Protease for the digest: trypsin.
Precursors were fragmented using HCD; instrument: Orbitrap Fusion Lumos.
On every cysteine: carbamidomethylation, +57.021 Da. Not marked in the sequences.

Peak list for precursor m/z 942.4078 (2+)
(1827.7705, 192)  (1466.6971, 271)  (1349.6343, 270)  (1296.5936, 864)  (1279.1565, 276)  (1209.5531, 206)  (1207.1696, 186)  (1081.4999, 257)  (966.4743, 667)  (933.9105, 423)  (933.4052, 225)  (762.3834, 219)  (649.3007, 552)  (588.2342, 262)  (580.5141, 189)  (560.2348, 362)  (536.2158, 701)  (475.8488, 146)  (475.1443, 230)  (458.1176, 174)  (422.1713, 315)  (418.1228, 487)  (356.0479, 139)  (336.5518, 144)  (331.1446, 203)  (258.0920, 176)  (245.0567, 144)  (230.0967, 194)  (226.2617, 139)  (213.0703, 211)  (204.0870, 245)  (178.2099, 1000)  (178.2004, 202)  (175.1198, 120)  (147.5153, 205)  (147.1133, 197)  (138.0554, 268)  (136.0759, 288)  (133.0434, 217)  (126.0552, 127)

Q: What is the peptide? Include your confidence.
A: CPCGLSQDGFLLNCDK
Confidence in the match: 99%

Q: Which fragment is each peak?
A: a1 133.0434, y1 147.1133, a2 230.0967, b2 258.0920, int CGL 331.1446, b3 418.1228, y3 422.1713, b4 475.1443, y4 536.2158, a5 560.2348, b5 588.2342, y5 649.3007, y6 762.3834, prec-H2O^2 933.4052, prec-H2O^2 isotope 933.9105, y8 966.4743, y9 1081.4999, y10 1209.5531, y11 1296.5936, y13 1466.6971